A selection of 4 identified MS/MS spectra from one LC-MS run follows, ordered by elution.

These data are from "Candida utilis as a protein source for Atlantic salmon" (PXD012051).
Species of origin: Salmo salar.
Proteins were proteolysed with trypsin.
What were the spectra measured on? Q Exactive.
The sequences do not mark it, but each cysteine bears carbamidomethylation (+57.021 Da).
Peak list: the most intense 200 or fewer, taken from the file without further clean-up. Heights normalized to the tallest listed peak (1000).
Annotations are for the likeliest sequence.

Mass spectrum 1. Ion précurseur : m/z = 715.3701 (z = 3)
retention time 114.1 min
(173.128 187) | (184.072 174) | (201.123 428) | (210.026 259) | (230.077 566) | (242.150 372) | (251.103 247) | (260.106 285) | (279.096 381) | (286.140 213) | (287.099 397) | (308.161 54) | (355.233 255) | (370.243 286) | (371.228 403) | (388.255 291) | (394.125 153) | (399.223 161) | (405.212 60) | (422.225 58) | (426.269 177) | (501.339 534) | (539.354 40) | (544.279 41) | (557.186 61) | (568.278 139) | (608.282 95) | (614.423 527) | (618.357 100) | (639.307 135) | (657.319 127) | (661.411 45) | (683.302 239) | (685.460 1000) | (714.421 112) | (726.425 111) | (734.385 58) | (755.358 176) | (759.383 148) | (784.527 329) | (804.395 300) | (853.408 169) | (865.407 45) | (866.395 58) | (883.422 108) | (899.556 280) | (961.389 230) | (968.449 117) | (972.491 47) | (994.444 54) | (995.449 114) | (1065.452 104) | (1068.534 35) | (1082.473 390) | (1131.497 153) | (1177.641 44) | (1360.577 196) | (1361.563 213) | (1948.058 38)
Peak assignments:
| m/z | ion |
|---|---|
| 388.255 | y3 |
| 501.339 | y4 |
| 614.423 | y5 |
| 685.460 | y6 |
| 784.527 | y7 |
| 899.556 | y8 |
| 1177.641 | y10 |
| 230.077 | b2 |
| 287.099 | b3 |
| 657.319 | b6 |
| 804.395 | b7 |
| 1082.473 | b9 |
| 1360.577 | b11 |
| 370.243 | y3-H2O |
| 371.228 | y3-NH3 |
| 639.307 | b6-H2O |
| 1065.452 | b9-NH3 |
| 242.150 | int. IQ |
| 251.103 | int. YD-CO |
| 279.096 | int. YD |
| 286.140 | int. DGI |
| 355.233 | int. LIQ |
| 394.125 | int. DYD |
| 399.223 | int. DVAL |
| 405.212 | int. KEF |
| 426.269 | int. ALIQ |
| 557.186 | int. YDYD |
| 568.278 | int. KEFY |
Match: NDGIKEFYDYDVALIQLK - very strong, 99%
Precursor mass error: +2.2 ppm
Backbone bonds with an ion: 12 of 17
Protein: C3/C5 convertase (LOC106563698, A0A1S3L2E5)
Organism: Salmo salar

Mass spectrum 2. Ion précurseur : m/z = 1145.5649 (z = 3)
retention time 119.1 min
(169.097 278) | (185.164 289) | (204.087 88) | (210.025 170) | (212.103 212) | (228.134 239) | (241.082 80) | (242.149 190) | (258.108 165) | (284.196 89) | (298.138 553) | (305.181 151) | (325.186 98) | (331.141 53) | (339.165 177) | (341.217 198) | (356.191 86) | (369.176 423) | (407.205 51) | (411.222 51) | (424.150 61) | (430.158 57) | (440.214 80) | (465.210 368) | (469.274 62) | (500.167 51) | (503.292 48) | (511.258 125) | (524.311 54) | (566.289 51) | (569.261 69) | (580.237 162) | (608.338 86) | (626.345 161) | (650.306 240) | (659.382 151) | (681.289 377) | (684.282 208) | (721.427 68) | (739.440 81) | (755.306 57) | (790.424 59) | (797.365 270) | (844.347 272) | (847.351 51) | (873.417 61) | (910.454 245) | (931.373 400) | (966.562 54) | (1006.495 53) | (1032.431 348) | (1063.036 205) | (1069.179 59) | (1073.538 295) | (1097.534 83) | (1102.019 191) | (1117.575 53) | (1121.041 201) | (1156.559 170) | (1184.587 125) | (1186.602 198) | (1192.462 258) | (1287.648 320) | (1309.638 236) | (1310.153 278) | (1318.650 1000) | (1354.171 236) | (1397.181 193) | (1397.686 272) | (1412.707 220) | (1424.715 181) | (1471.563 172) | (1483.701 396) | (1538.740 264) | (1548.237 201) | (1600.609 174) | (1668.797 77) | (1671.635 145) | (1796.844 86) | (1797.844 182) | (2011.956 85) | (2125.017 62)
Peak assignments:
| m/z | ion |
|---|---|
| 407.205 | y3 |
| 650.306 | y5 |
| 797.365 | y6 |
| 910.454 | y7 |
| 1073.538 | y8 |
| 1186.602 | y9 |
| 1287.648 | y10 |
| 1424.715 | y11 |
| 1538.740 | y12 |
| 1796.844 | y14 |
| 2011.956 | y16 |
| 1006.495 | y16^2+ |
| 2125.017 | y17 |
| 1063.036 | y17^2+ |
| 1397.181 | y24^2+ |
| 341.217 | b3 |
| 1309.638 | y22-NH3^2+ |
| 1412.707 | b26-H2O^2+ |
| 185.164 | a2 |
| 325.186 | int. PNI |
| 430.158 | int. QEGD |
| 1397.686 | y24^2+ iso1 |
| 1797.844 | y14 iso1 |
Match: VLQEGDSAPNIADLSKEENHTLYIFGWMTR - strong, 90%
Precursor mass error: +3.4 ppm
Backbone bonds with an ion: 14 of 29
Protein: Protein LEG1 homolog (LOC106571352, A0A1S3M9N9)
Organism: Salmo salar

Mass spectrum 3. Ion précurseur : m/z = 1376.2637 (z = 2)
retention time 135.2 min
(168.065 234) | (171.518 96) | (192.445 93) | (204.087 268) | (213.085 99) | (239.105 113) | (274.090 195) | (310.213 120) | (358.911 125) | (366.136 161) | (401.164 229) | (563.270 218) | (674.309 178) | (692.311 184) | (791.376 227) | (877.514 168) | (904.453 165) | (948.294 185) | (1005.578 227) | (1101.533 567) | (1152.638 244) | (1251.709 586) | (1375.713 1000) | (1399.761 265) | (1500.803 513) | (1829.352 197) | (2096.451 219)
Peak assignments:
| m/z | ion |
|---|---|
| 563.270 | y5 |
| 692.311 | y6 |
| 791.376 | y7 |
| 904.453 | y8 |
| 1399.761 | y13 |
| 1500.803 | y14 |
| 877.514 | b8 |
| 1005.578 | b9 |
| 1152.638 | b10 |
| 1251.709 | b11 |
| 674.309 | y6-H2O |
| 310.213 | b3-H2O |
Match: ILTLAVEHQFVTPLTALLVESEEAK - strong, 90%
Precursor mass error: +0.8 ppm
Backbone bonds with an ion: 9 of 24

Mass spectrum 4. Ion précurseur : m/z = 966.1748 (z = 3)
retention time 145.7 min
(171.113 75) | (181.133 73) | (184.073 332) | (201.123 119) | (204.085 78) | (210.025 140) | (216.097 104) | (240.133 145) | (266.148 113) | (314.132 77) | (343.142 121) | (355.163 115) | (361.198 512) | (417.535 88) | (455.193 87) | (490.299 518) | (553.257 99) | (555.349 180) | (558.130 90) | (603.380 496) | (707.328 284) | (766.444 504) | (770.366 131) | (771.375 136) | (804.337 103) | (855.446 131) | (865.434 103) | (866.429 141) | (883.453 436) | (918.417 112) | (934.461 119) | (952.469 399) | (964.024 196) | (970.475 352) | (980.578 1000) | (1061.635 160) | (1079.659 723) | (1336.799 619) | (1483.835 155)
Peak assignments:
| m/z | ion |
|---|---|
| 490.299 | y5 |
| 603.380 | y6 |
| 766.444 | y7 |
| 980.578 | y9 |
| 1079.659 | y10 |
| 1336.799 | y13 |
| 1483.835 | y14 |
| 964.024 | y18^2+ |
| 240.133 | b2 |
| 355.163 | b3 |
| 770.366 | b7 |
| 883.453 | b8 |
| 970.475 | b9 |
| 707.328 | b13^2+ |
| 1061.635 | y10-H2O |
| 865.434 | b8-H2O |
| 866.429 | b8-NH3 |
| 952.469 | b9-H2O |
| 171.113 | int. LG |
| 201.123 | int. LS |
| 216.097 | int. NT |
| 343.142 | int. PMN |
Match: (pyro)-QKDSNTLLSPMNTFGSLVTLYLGASKK - strong, 90%
Precursor mass error: -0.9 ppm
Backbone bonds with an ion: 12 of 26
Protein: Angiotensinogen (ANGT, B5X4A7)
Organism: Salmo salar